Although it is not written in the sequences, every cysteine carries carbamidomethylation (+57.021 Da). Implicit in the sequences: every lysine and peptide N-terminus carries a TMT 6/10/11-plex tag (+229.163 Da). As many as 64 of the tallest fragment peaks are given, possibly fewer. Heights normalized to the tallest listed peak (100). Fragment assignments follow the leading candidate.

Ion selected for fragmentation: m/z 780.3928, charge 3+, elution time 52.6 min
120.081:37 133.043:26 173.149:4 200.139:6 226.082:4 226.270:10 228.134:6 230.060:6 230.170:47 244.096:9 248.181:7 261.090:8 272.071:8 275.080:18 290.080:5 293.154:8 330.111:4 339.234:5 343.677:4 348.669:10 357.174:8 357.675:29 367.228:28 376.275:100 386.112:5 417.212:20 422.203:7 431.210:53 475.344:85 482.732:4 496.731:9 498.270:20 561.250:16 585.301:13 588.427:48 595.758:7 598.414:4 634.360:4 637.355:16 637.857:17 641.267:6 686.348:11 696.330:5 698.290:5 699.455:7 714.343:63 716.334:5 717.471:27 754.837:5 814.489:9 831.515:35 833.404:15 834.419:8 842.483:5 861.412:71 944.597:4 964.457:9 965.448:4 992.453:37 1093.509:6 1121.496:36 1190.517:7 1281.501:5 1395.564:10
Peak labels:
376.275 y1
475.344 y2
588.427 y3
717.471 y4
831.515 y5
944.597 y6
367.228 b1
498.270 b2
585.301 b3
293.154 b3^2
714.343 b4
357.675 b4^2
861.412 b5
431.210 b5^2
992.453 b6
496.731 b6^2
1121.496 b7
561.250 b7^2
641.267 b8^2
1395.564 b9
698.290 b9^2
699.455 y4-18
814.489 y5-17
696.330 b4-18
348.669 b4-18^2
422.203 b5-18^2
339.234 a1
686.348 a4
964.457 a6
200.139 NL-28 internal
228.134 NL internal
261.090 ME internal
272.071 EC-18 internal
275.080 CN internal
290.080 EC internal
357.174 LNE internal
120.081 Imm-F
133.043 Imm-C(cam)
230.170 tag ion
First choice: HMSEFMECNLNELVK [high, 99%]
Calculated mass: 2338.1525 Da; Explained intensity: 84%; Bond coverage: 14 of 14; From protein: Proteasome subunit alpha type-1 (PSMA1, P25786); Protein's organism: Homo sapiens; Observed mass: 2338.157 Da

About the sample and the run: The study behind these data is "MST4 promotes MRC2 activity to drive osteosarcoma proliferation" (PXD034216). Species: Homo sapiens. Experimental condition: strain: SaOS-2; material: osteosarcoma cells; tmt mix: MST4 overexpression and empty vector control, three replicates each. Digested with trypsin. The fragmentation method was HCD, and the measurements were made on Orbitrap Fusion.